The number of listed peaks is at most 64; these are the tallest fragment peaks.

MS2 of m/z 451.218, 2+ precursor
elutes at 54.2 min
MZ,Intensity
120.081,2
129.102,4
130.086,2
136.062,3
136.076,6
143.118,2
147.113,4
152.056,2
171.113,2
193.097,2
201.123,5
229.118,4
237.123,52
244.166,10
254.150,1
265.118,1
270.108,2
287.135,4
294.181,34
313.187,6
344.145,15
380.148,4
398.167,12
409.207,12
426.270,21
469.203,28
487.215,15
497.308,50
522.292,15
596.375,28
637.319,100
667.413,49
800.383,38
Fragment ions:
637.319 y5+
237.123 a2+
800.383 y6+
522.292 y4+
136.076 immonium Y
147.113 y1+
129.102 y1-H2O+
380.148 b3+
120.081 immonium F
130.086 y1-NH3+
265.118 b2+
Top hit: TYDDFLK
Probability: 0.95
Chemical formula: C42H60N8O14
Monoisotopic mass: 900.4229 Da
Source protein: PCNA-interacting partner (Parpbp, Q6IRT3)
Protein positions: 94-100
Residues whose order the peaks leave open: D4-L6

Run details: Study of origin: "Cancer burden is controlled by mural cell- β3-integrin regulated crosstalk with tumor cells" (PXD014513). The sample comes from Mus musculus. Lysis in 8 M urea, dilution to 2 M with HEPES, trypsin digestion, Oasis-HLB desalting, TiO2 phosphopeptide enrichment; LC-MS/MS on Q Exactive Plus. Sample conditions: extract: TiO2 phosphopeptide enrichment. The protease here was trypsin. Source instrument: Q Exactive Plus.